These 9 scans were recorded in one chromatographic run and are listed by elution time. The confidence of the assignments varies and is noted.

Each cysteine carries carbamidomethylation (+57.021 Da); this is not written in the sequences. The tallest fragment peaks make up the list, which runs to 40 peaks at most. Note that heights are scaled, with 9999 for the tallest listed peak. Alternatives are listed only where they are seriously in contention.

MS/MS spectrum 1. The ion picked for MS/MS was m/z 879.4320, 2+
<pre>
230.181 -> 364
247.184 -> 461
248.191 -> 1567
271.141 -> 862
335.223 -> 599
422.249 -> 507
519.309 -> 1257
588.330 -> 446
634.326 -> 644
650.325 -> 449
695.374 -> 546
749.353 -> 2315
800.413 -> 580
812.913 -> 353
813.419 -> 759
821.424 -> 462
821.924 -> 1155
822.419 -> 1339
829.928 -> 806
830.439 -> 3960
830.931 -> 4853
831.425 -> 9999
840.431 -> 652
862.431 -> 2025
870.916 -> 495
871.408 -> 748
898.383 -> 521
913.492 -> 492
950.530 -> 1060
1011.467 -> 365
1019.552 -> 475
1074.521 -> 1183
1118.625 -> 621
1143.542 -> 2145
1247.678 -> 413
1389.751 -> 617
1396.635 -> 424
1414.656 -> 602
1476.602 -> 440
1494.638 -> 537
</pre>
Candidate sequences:
  NGVAAEVS[Phospho]PAK[Label:2H(4)]EENPR[Label:13C(6)]: fairly high
Fragment assignments: 650.325: y5 | 950.530: y8 | 822.419: y15++ | 271.141: b3 | 1019.552: y9-H3PO4 | 1118.625: y10-H3PO4 | 1247.678: y11-H3PO4 | 1389.751: y13-H3PO4 | 695.374: y13-H3PO4++ | 830.439: parent-H3PO4++ | 870.916: parent-NH3++

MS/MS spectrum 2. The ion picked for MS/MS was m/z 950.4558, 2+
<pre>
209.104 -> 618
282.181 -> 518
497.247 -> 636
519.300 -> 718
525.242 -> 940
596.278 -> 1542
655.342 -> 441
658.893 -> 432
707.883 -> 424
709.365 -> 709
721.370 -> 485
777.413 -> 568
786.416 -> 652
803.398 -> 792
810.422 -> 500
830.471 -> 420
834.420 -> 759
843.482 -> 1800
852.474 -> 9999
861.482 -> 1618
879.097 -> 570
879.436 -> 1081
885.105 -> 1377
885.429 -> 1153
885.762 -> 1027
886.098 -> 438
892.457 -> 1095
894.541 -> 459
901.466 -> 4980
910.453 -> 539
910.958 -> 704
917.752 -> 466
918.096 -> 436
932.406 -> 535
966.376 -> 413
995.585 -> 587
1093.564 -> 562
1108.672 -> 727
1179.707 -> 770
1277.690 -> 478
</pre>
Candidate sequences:
  TSAQHALTS[Phospho]VSR[Label:13C(6)]GSS[Phospho]LK[Label:2H(4)]: very low
  TSAQHALTS[Phospho]VS[Phospho]R[Label:13C(6)]GSSLK[Label:2H(4)]: very low
  TSAQHALTS[Phospho]VSR[Label:13C(6)]GS[Phospho]SLK[Label:2H(4)]: very low
  TSAQHALTSVS[Phospho]R[Label:13C(6)]GSS[Phospho]LK[Label:2H(4)]: very low
Fragment assignments, assuming the first: 525.242: b5 | 596.278: b6 | 709.365: b7 | 810.422: b8 | 1093.564: y10-H3PO4 | 1277.690: y12-H3PO4 | 707.883: y13-H3PO4++ | 879.436: b9-H3PO4 | 497.247: a5 | 901.466: parent-H3PO4++

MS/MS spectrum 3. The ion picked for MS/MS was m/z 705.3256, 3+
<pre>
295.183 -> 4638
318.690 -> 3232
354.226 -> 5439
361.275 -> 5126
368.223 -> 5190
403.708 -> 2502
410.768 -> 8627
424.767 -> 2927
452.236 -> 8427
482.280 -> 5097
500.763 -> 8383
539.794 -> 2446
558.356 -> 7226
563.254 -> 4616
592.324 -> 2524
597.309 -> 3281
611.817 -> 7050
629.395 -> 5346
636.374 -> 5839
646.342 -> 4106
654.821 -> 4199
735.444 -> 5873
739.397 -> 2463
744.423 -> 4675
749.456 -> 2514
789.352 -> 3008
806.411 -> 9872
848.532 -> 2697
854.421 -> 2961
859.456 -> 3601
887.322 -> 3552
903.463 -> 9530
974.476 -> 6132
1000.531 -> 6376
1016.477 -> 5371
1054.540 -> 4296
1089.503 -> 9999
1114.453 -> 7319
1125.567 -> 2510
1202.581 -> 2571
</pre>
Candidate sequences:
  SR[Label:13C(6)]EDS[Phospho]PELNPPPGIEDNR[Label:13C(6)]: medium
  S[Phospho]R[Label:13C(6)]EDSPELNPPPGIEDNR[Label:13C(6)]: very low
Fragment assignments, assuming the first: 295.183: y2 | 806.411: y7 | 403.708: y7++ | 903.463: y8 | 452.236: y8++ | 500.763: y9++ | 887.322: b7 | 1114.453: b9 | 563.254: b5-H3PO4 | 789.352: b7-H3PO4 | 1016.477: b9-H3PO4

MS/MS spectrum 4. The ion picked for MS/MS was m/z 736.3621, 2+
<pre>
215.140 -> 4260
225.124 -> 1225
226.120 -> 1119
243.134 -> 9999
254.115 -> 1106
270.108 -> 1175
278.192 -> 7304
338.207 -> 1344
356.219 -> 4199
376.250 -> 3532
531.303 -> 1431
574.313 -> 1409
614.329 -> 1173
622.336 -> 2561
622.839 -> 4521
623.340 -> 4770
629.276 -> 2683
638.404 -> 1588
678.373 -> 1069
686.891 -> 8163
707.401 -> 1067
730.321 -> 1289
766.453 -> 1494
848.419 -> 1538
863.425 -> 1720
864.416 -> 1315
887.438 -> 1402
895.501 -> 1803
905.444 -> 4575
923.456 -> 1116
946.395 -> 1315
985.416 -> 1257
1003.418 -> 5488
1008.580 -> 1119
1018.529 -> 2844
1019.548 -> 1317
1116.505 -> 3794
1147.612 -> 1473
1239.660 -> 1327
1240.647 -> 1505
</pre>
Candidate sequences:
  ELILGSETPSS[Phospho]PR[Label:13C(6)]: fairly high
  ELILGSETPS[Phospho]SPR[Label:13C(6)]: very low
Fragment assignments, assuming the first: 278.192: y2 | 629.276: y5 | 730.321: y6 | 946.395: y8 | 1003.418: y9 | 1116.505: y10 | 243.134: b2 | 356.219: b3 | 531.303: y5-H3PO4 | 848.419: y8-H3PO4 | 905.444: y9-H3PO4 | 985.416: y9-H2O | 1018.529: y10-H3PO4 | 225.124: b2-H2O | 338.207: b3-H2O | 215.140: a2

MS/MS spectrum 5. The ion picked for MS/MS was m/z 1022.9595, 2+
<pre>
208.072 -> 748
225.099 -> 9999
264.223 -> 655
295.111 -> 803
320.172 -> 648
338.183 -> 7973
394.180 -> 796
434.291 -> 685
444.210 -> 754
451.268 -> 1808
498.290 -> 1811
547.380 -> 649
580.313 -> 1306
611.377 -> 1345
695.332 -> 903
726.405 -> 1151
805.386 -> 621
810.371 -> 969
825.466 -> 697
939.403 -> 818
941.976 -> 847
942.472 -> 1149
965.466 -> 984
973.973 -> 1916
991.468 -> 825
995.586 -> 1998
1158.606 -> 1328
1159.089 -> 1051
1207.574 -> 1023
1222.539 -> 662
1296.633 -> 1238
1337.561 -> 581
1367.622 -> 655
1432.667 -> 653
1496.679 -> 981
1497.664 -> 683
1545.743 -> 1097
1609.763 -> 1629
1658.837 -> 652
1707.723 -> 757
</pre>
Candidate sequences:
  SHILEDDENS[Phospho]VDISM[Oxidation]LK[Label:2H(4)]: high
Fragment assignments: 264.223: y2 | 498.290: y4 | 611.377: y5 | 726.405: y6 | 825.466: y7 | 1707.723: y14 | 225.099: b2 | 338.183: b3 | 451.268: b4 | 580.313: b5 | 695.332: b6 | 810.371: b7 | 939.403: b8 | 434.291: y4-CH4SO | 547.380: y5-CH4SO | 1367.622: y12-H3PO4 | 1496.679: y13-H3PO4 | 1609.763: y14-H3PO4 | 805.386: y14-H3PO4++ | 320.172: b3-H2O | 973.973: parent-H3PO4++

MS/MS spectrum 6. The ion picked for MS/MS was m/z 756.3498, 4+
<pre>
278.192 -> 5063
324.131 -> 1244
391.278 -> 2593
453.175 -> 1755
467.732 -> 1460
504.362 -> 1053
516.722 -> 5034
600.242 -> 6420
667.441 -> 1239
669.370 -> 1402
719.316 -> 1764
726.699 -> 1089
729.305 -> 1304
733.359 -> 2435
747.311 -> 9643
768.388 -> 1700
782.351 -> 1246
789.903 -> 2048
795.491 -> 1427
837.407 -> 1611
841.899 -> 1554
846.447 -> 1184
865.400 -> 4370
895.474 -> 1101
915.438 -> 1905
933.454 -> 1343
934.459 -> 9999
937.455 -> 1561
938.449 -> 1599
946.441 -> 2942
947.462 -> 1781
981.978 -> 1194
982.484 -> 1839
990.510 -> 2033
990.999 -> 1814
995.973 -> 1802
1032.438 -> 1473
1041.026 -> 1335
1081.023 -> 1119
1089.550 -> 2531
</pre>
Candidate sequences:
  HGEEFFPTSNSLLHGTHVPS[Phospho]TEEIDR[Label:13C(6)]: fairly high
Fragment assignments: 768.388: y6 | 782.351: y13++ | 324.131: b3 | 453.175: b4 | 600.242: b5 | 747.311: b6 | 1032.438: b9 | 516.722: b9++ | 946.441: b17++ | 995.973: b18++ | 837.407: y7-H3PO4 | 934.459: y8-H3PO4 | 467.732: y8-H3PO4++ | 733.359: y13-H3PO4++ | 789.903: y14-H3PO4++ | 846.447: y15-H3PO4++ | 990.510: y18-H3PO4++ | 1041.026: y19-H3PO4++ | 1089.550: y20-H3PO4++ | 729.305: b6-H2O | 719.316: a6

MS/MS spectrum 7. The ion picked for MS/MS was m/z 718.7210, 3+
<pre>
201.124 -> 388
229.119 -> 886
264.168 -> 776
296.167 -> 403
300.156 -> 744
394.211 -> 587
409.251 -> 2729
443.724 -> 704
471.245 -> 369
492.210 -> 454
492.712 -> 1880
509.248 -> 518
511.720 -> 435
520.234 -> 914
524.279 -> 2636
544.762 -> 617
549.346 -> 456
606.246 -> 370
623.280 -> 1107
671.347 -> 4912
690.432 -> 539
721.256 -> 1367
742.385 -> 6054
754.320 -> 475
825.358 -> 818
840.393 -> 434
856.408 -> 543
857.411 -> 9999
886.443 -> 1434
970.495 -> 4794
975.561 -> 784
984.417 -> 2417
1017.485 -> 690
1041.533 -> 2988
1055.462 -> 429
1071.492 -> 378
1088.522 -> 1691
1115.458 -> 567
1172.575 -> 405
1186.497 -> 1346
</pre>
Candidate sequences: no confident match

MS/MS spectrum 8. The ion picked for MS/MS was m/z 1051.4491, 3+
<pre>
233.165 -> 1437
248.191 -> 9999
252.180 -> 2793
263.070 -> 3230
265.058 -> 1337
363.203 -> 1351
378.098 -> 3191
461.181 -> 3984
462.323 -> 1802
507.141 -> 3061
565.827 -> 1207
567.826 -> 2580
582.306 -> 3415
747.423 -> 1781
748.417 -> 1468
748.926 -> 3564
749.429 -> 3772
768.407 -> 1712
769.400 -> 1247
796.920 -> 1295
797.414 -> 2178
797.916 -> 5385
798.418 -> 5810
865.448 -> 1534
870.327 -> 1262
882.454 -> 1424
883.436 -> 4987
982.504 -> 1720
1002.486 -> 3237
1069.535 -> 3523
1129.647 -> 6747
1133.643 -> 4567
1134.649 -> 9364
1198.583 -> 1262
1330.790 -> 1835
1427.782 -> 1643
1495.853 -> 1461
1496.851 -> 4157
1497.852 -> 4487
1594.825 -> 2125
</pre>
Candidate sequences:
  LFS[Phospho]GTQIS[Phospho]TIAESEDSQESVDSVTDSQK[Label:2H(4)]: very low
  LFSGTQIS[Phospho]TIAESEDS[Phospho]QESVDSVTDSQK[Label:2H(4)]: very low
  LFSGTQIS[Phospho]TIAES[Phospho]EDSQESVDSVTDSQK[Label:2H(4)]: very low
  LFSGT[Phospho]QIS[Phospho]TIAESEDSQESVDSVTDSQK[Label:2H(4)]: very low
Fragment assignments, assuming the first: 582.306: y5 | 768.407: y7 | 883.436: y8 | 982.504: y9 | 1069.535: y10 | 1198.583: y11 | 233.165: a2

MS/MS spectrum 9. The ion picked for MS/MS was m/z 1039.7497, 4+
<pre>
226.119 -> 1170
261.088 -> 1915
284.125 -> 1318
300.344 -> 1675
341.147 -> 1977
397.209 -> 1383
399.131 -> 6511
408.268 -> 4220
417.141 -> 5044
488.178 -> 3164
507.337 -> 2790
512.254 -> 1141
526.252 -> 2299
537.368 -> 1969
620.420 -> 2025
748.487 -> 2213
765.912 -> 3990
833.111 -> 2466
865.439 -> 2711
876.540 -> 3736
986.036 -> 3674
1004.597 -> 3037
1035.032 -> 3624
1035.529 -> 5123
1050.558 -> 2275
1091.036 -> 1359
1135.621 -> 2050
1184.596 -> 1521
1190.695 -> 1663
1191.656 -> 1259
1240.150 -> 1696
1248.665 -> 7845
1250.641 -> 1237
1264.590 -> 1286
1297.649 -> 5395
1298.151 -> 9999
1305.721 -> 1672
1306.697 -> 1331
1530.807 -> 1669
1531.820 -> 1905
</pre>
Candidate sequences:
  VAYEGS[Phospho]DS[Phospho]EK[Label:2H(4)]GEGAEPLK[Label:2H(4)]VPVWEPQDWQQQLVNIR[Label:13C(6)]: low
  VAY[Phospho]EGS[Phospho]DSEK[Label:2H(4)]GEGAEPLK[Label:2H(4)]VPVWEPQDWQQQLVNIR[Label:13C(6)]: very low
  VAY[Phospho]EGSDS[Phospho]EK[Label:2H(4)]GEGAEPLK[Label:2H(4)]VPVWEPQDWQQQLVNIR[Label:13C(6)]: very low
Fragment assignments, assuming the first: 408.268: y3 | 507.337: y4 | 620.420: y5 | 748.487: y6 | 876.540: y7 | 1004.597: y8 | 1305.721: y10 | 1530.807: y12 | 765.912: y12++ | 1264.590: b23-H3PO4++ | 341.147: PQD internal | 512.254: PVWE internal | 1531.820: y12 isotope

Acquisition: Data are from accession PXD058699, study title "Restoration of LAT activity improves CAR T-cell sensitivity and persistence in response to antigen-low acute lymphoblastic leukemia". The sample was taken from Homo sapiens. Recorded for this sample: strain: Jurkat (CD22BBz CAR clone) co-incubated with NALM6; material: cells; time: 15 min co-incubation; extract: phosphopeptides (TiO2 and Fe-NTA enrichment); fraction: high pH fraction 11. Proteins were digested with trypsin. Acquisition: HCD on Q Exactive HF-X.